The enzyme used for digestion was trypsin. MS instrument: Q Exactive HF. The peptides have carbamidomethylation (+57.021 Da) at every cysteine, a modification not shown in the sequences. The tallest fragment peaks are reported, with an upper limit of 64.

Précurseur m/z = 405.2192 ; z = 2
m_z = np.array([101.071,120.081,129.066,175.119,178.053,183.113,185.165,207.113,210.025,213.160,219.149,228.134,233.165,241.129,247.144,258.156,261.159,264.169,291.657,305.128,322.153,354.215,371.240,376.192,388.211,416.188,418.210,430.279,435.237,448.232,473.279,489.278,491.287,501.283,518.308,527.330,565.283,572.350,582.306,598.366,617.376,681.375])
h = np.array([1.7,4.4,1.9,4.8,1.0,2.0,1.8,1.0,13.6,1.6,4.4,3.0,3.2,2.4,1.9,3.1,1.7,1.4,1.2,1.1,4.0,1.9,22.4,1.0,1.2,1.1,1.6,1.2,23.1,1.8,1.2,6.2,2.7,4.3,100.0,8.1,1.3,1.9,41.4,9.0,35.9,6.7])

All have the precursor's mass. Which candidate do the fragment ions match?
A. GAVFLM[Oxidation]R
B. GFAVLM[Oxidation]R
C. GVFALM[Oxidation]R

Answer: A
The counts of b and y ions that match are 8 for A, 3 for B and 3 for C.

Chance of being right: 99%
Peaks accounted for:
mz,ion
175.12,y1
322.15,y2
435.24,y3
582.31,y4
291.66,y4²⁺
681.38,y5
129.07,b2
228.13,b3
258.16,y2-CH4SO
305.13,y2-NH3
371.24,y3-CH4SO
418.21,y3-NH3
518.31,y4-CH4SO
565.28,y4-NH3
617.38,y5-CH4SO
101.07,a2
120.08,F immonium